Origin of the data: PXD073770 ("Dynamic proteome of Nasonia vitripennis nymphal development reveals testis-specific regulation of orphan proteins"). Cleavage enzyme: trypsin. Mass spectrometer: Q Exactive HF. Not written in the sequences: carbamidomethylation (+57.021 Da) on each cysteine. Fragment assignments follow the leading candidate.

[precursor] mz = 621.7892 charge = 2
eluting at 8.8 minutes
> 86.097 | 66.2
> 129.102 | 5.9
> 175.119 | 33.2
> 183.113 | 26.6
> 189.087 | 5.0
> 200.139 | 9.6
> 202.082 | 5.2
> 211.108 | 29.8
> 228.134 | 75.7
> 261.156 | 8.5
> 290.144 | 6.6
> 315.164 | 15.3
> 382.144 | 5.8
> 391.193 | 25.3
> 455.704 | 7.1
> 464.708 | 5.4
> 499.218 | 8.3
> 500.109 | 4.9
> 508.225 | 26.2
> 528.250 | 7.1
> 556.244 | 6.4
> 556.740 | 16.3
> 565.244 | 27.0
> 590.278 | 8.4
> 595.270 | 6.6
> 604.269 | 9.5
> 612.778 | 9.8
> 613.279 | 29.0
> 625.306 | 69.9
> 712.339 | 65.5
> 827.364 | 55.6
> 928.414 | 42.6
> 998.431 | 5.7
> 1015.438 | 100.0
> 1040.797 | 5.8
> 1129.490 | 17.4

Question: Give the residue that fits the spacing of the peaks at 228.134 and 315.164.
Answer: The match is serine (S): gap 87.030, residue mass 87.032.

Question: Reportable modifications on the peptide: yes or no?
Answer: No, none to report.

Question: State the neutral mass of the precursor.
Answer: 1241.564 Da, which is the difference m/z − 1.00728 multiplied by 2.

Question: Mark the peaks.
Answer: 175.119 y1 | 290.144 y2 | 391.193 y3 | 528.250 y4 | 625.306 y5 | 712.339 y6 | 827.364 y7 | 928.414 y8 | 464.708 y8++ | 1015.438 y9 | 508.225 y9++ | 1129.490 y10 | 565.244 y10++ | 228.134 b2 | 315.164 b3 | 455.704 y8-H2O++ | 499.218 y9-H2O++ | 556.244 y10-H2O++ | 556.740 y10-NH3++ | 211.108 b2-NH3 | 200.139 a2 | 612.778 precursor-H2O++ | 613.279 precursor-NH3++ | 189.087 internal-ST | 202.082 internal-NS | 86.097 L/I immonium

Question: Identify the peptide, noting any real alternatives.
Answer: LNSTDSPHTDR (prob. 99%)

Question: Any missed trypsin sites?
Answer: Count: 0.